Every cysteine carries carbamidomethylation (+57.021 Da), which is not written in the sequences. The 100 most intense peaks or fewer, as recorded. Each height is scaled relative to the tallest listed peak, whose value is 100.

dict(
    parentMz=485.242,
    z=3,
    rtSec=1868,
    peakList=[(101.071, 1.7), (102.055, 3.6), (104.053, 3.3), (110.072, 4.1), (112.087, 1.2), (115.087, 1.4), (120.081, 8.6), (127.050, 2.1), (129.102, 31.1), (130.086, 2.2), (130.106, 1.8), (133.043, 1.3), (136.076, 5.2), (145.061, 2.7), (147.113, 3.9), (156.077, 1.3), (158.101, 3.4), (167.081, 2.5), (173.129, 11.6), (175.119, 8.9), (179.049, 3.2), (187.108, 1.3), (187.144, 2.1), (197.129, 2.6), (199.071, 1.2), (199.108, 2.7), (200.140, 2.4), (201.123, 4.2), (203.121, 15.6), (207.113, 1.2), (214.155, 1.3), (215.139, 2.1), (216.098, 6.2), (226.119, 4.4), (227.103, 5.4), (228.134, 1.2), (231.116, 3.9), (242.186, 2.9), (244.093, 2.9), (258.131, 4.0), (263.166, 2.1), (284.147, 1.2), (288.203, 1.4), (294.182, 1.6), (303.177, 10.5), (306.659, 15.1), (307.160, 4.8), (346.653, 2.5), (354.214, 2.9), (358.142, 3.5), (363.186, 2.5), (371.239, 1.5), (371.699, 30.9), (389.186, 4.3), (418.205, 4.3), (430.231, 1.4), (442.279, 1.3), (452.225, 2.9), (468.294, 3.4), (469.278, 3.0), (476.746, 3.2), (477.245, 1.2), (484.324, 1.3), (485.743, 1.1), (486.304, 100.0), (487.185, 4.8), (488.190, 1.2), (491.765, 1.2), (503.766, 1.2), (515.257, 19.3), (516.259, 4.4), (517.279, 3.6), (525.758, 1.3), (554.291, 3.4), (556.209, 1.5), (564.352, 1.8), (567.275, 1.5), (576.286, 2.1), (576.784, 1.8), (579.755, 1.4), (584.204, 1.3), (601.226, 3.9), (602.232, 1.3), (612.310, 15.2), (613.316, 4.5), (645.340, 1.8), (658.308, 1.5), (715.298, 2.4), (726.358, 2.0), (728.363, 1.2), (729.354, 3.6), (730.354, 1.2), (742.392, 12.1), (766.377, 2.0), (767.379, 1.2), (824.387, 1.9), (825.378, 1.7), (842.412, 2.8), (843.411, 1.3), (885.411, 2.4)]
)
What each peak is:
175.12: y1+
303.18: y3+
418.21: y4+
515.26: y5+
258.13: y5++
612.31: y6+
306.66: y6++
726.36: y7+
242.19: b2+
728.36: b6+
842.41: b7+
824.39: b7-H2O+
825.38: b7-NH3+
567.28: b10-H2O++
244.09: DAG internal
358.14: PEM internal
487.19: PEME internal
601.23: PEMEN internal
102.06: imm(E)
104.05: imm(M)
112.09: imm(R-NH3)
307.16: y6++ isotope
488.19: PEME internal isotope
516.26: y5+ isotope
602.23: PEMEN internal isotope
613.32: y6+ isotope
843.41: b7+ isotope
Candidates:
  LKPEMENPPDAGR, 99%
PTMs: none
Formula: C61H100N18O21S
Calculated monoisotopic mass: 1452.7031 Da
Explained intensity: 27%
Observed mass: 1452.704 Da

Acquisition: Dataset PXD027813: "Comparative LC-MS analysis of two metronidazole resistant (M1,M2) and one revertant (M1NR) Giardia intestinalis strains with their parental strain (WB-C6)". The sample derives from Giardia lamblia ATCC 50803. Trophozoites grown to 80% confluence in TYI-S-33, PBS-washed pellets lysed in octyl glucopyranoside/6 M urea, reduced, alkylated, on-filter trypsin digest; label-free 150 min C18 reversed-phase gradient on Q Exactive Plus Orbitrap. Experimental condition: material: trophozoite cells; medium: TYI-S-33; strain: WB-C6; genotype: parental, metronidazole sensitive. The protease used was trypsin. Fragmentation was carried out by HCD, with Q Exactive Plus as the instrument.